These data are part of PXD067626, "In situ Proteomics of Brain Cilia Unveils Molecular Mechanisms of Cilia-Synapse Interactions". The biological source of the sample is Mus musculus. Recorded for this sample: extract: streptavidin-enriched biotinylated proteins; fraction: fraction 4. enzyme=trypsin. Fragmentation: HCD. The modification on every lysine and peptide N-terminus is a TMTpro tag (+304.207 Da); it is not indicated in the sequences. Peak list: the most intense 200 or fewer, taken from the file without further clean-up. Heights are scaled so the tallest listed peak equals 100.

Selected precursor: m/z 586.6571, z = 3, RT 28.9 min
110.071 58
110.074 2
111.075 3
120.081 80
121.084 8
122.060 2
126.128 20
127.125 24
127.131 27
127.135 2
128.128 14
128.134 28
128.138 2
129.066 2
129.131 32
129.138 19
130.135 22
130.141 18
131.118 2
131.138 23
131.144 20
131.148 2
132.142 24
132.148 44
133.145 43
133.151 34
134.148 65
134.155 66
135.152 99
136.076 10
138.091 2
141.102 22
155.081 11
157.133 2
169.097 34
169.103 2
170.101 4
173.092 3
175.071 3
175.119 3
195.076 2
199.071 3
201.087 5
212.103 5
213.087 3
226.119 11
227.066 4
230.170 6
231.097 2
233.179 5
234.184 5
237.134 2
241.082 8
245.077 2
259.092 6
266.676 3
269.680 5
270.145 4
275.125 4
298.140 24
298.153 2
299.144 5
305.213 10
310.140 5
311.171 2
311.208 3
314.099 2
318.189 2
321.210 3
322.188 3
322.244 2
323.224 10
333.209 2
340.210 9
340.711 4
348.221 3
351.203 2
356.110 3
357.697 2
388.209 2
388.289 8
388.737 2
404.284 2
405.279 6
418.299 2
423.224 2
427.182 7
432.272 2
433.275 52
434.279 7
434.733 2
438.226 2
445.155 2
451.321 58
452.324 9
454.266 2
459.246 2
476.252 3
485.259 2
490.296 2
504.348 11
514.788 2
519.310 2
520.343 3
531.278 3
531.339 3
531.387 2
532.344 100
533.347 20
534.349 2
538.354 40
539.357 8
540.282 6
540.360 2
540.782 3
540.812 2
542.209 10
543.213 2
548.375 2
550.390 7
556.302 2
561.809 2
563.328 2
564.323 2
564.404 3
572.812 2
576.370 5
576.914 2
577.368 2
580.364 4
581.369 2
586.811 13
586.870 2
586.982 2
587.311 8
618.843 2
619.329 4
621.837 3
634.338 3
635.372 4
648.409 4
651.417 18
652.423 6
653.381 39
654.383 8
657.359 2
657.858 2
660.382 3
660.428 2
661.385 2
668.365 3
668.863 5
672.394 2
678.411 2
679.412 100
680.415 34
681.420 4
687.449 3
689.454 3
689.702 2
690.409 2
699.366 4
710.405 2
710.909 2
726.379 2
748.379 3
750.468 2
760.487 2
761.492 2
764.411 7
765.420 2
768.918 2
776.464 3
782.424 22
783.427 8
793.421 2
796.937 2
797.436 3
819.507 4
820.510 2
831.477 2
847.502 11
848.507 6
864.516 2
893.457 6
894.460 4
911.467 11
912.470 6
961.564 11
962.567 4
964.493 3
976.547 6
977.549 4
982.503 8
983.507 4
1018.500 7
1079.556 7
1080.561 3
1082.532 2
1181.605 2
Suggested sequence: QVFPAEEDSK
Chance of being right: 99%
Also possible: none
Mods: only the fixed ones
Calculated monoisotopic mass: 1756.9493 Da
Bond coverage: 9 of 9
From protein: Unconventional myosin-VI (Myo6, Q64331)
Specificity: one end was not made by the enzyme
Residues whose order the peaks leave open: none
Peak annotations:
- y1, 451.321
- y2, 538.354
- y2 2+, 269.680
- y3, 653.381
- y4, 782.424
- y5, 911.467
- y6, 982.503
- y7, 1079.556
- y7 2+, 540.282
- b1, 433.275
- b2, 532.344
- b3, 679.412
- b4, 776.464
- b5, 847.502
- b6, 976.547
- y2-H2O, 520.343
- y3-H2O, 635.372
- y3-H2O 2+, 318.189
- y4-H2O, 764.411
- y5-H2O, 893.457
- y6-H2O, 964.493
- y7-H2O 2+, 531.278
- a1, 405.279
- a2, 504.348
- a3, 651.417
- a5, 819.507
- int. PA-CO, 141.102
- int. PA, 169.097
- int. AE-CO, 173.092
- int. AE, 201.087
- int. ED-H2O, 227.066
- int. EE-CO, 231.097
- int. EE-H2O, 241.082
- int. ED, 245.077
- int. EE, 259.092
- int. PAE, 298.140
- int. PAEE, 427.182
- int. AEED, 445.155
- int. PAEED, 542.209
- immonium F, 120.081
- intact tag, 305.213
- reporter ion, 126.128
- reporter ion, 127.125
- reporter ion, 127.131
- reporter ion, 127.135
- reporter ion, 128.128
- reporter ion, 128.134
- reporter ion, 128.138
- reporter ion, 129.131
- reporter ion, 129.138
- reporter ion, 130.135
- reporter ion, 130.141
- reporter ion, 131.138
- reporter ion, 131.144
- reporter ion, 131.148
- reporter ion, 132.142
- reporter ion, 132.148
- reporter ion, 133.145
- reporter ion, 133.151
- reporter ion, 134.148
- reporter ion, 134.155
- reporter ion, 135.152
- immonium F isotope, 121.084
- int. PA isotope, 170.101
- int. PAE isotope, 299.144
- b1 isotope, 434.279
- y1 isotope, 452.324
- b2 isotope, 533.347
- b2 2nd isotope, 534.349
- y2 isotope, 539.357
- y2 2nd isotope, 540.360
- y7 2+ isotope, 540.782
- int. PAEED isotope, 543.213
- a3 isotope, 652.423
- y3 isotope, 654.383
- b3 isotope, 680.415
- b3 2nd isotope, 681.420
- y4-H2O isotope, 765.420
- y4 isotope, 783.427
- a5 isotope, 820.510
- b5 isotope, 848.507
- y5-H2O isotope, 894.460
- y5 isotope, 912.470
- b6 isotope, 977.549
- y6 isotope, 983.507
- y7 isotope, 1080.561